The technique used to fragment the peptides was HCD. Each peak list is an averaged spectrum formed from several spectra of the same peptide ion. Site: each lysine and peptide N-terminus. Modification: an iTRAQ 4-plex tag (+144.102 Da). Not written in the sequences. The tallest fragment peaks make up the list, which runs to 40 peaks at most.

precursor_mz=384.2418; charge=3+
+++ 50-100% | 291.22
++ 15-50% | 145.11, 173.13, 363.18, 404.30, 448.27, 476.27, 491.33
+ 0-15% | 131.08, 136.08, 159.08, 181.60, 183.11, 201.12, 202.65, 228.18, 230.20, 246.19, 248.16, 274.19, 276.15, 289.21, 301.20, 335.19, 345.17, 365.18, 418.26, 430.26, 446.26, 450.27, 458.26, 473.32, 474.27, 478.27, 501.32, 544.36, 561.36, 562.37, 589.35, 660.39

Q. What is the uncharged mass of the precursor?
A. Neutral mass: 1149.704 Da; formula: (m/z − 1.00728) × 3.

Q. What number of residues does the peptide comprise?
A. It contains 8 residues.

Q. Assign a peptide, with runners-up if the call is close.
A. MSLLASLK (prob. 99%)

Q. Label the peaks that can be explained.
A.
AS-CO internal: 131.08
tag ion: 145.11
AS internal: 159.08
SL-CO internal: 173.13
SL-H2O internal: 183.11
SL internal: 201.12
y2(2+): 202.65
a1: 248.16
y1-NH3: 274.19
b1: 276.15
y1: 291.22
a2: 335.19
b2-H2O: 345.17
b2: 363.18
y2: 404.30
a3: 448.27
b3-H2O: 458.26
y3-H2O: 473.32
b3: 476.27
y3: 491.33
y4-H2O: 544.36
a4: 561.36
y4: 562.37
b4: 589.35
b5: 660.39